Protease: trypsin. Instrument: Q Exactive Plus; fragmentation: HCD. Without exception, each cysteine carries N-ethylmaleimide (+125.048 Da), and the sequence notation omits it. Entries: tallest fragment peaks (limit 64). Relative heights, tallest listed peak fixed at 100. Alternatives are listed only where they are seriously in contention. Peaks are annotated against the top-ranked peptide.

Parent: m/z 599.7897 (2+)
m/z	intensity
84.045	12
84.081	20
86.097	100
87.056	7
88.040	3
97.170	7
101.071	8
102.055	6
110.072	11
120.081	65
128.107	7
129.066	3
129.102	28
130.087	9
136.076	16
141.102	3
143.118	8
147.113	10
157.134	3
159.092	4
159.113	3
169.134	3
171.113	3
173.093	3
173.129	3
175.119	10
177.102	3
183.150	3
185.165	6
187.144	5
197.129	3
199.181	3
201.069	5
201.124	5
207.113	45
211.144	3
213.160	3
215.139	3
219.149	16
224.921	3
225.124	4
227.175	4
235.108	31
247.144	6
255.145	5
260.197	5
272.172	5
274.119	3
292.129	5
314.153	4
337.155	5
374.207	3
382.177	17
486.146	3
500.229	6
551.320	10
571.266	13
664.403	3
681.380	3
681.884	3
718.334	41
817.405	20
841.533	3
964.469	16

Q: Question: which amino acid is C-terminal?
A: R (arginine).

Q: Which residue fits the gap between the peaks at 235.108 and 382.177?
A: The gap equals 147.069 and corresponds to phenylalanine (F), which has a residue mass of 147.068.

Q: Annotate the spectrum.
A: 175.119 (y1 +R) | 272.172 (y2 +P) | 500.229 (y3 +C) | 571.266 (y4 +A) | 718.334 (y5 +F) | 817.405 (y6 +V) | 964.469 (y7 +F) | 235.108 (b2 +SF) | 382.177 (b3 +F) | 255.145 (y2-NH3) | 207.113 (a2) | 219.149 (int(FV-CO)) | 247.144 (int(FV)) | 120.081 (Imm-F)

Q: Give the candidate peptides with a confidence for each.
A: {"SFFVFACPR": "very strong"}

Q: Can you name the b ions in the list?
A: b2 and b3.

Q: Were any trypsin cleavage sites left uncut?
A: No.

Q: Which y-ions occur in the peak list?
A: y1, y2, y3, y4, y5, y6 and y7.